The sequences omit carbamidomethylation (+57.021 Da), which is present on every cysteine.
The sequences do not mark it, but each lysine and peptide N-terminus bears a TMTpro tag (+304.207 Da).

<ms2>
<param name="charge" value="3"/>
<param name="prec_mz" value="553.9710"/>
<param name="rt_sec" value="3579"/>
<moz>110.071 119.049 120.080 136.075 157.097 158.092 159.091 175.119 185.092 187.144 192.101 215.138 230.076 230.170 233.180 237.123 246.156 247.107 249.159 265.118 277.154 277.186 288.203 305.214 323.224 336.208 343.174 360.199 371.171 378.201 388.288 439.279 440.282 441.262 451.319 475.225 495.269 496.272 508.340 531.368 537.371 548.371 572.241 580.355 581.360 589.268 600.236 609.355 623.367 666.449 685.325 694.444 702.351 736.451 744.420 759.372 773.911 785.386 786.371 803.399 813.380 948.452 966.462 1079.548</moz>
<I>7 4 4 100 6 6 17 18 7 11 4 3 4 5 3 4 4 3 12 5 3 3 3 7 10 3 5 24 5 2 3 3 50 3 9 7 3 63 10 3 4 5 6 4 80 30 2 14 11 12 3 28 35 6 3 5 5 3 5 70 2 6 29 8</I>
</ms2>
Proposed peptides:
  IYLYTLNDNAR (prob. 99%)
Mods: only the fixed ones; Calculated monoisotopic mass: 1658.8953 Da; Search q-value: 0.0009; Source protein: Fibronectin (FN1, P02751); Protein positions: 1972-1982; Residues whose order the peaks leave open: I1-Y2
Peak labels:
175.12,y1+
246.16,y2+
360.20,y3+
475.23,y4+
589.27,y5+
702.35,y6+
803.40,y7+
966.46,y8+
1079.55,y9+
581.36,b2+
694.44,b3+
158.09,y1-NH3+
343.17,y3-NH3+
572.24,y5-NH3+
685.33,y6-NH3+
785.39,y7-H2O+
786.37,y7-NH3+
948.45,y8-H2O+
666.45,a3+
187.14,int TL-CO
215.14,int TL
230.08,int ND
237.12,int YT-CO
247.11,int YT-H2O
249.16,int YL-CO
265.12,int YT
277.15,int YL
378.20,int LYT
136.08,immonium Y
305.21,cleaved tag

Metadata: Taxon: Homo sapiens. The protease used was trypsin. The peptide ions were fragmented by HCD; the mass spectrometer was Orbitrap Exploris 480.